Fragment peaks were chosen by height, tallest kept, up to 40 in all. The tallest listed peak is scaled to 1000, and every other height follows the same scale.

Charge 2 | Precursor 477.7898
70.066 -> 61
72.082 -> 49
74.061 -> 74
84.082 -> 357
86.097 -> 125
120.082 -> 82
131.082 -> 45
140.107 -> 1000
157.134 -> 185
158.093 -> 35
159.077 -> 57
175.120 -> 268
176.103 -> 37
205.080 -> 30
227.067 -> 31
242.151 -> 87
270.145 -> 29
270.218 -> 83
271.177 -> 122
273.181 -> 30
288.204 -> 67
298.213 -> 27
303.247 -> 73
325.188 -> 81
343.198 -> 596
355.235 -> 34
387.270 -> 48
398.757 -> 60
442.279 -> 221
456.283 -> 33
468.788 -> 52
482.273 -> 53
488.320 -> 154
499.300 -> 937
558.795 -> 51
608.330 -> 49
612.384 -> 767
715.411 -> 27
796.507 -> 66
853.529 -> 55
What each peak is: 175.120 = y1, 288.204 = y2, 442.279 = y4, 499.300 = y5, 612.384 = y6, 796.507 = y7, 398.757 = y7^2, 853.529 = y8, 159.077 = b2, 343.198 = b3, 456.283 = b4, 158.093 = y1-NH3, 271.177 = y2-NH3, 482.273 = y5-NH3, 325.188 = b3-H2O, 74.061 = a1, 131.082 = a2, 468.788 = parent-H2O^2, 242.151 = internal-GK(prop), 270.218 = internal-K(prop)L-CO, 298.213 = internal-K(prop)L, 355.235 = internal-GK(prop)L, 70.066 = Imm-P, 86.097 = Imm-L/I
Likeliest peptide: TGK(prop)LGPGLR
Conf.: 0.90
Next best: none
Mods: propionylation on K3 | Calculated monoisotopic mass: 953.5658 Da | Explained intensity: 64% | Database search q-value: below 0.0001 | Neutral mass: 953.565 Da | Order not fixed by the main ion series: P6-G7

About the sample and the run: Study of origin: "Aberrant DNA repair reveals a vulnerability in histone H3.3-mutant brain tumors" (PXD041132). Sample origin: Homo sapiens. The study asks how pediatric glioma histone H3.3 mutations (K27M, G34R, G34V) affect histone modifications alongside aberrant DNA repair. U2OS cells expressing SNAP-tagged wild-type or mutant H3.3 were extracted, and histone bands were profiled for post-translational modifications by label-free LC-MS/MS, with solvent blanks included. Experimental condition: strain: U2OS; material: cells (histone gel bands from total extract). The protease used was trypsin. Fragmentation by HCD; spectra measured on Q Exactive HF.